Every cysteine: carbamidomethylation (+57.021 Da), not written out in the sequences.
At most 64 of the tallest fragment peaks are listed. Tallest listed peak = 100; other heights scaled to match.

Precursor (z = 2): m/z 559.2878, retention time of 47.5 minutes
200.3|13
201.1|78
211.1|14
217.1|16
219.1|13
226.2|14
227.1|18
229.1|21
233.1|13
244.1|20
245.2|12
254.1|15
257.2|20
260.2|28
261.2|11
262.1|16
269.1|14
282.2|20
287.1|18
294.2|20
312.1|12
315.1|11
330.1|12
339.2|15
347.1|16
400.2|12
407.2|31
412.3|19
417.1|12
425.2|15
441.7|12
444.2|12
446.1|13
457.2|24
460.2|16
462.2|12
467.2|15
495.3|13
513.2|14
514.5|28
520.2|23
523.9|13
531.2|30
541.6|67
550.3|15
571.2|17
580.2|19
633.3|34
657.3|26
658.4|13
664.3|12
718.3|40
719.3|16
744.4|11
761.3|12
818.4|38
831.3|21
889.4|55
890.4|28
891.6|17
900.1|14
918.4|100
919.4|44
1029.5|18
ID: AQSLFNYFK, firm
PTMs: none; Elemental formula: C54H76N12O14; Cleavages seen: 7 of 8; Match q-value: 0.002; Protein's organism: Bacillus subtilis
Ion assignments:
294.2: y2
457.2: y3
571.2: y4
718.3: y5
831.3: y6
918.4: y7
523.9: y8^2+
287.1: b3
400.2: b4
1029.5: y8-NH3
269.1: b3-H2O
550.3: precursor-H2O^2+
719.3: y5 13C
919.4: y7 13C

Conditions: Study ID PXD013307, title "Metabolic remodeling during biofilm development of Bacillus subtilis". Species: Bacillus subtilis subsp. subtilis NCIB 3610 = ATCC 6051 = DSM 10. Sample conditions: strain: NCIB 3610; material: pellicle biofilm cells; time: 32 h. The digest was prepared with trypsin. The fragments were produced by HCD. Fragment tolerance: 0.5 m/z.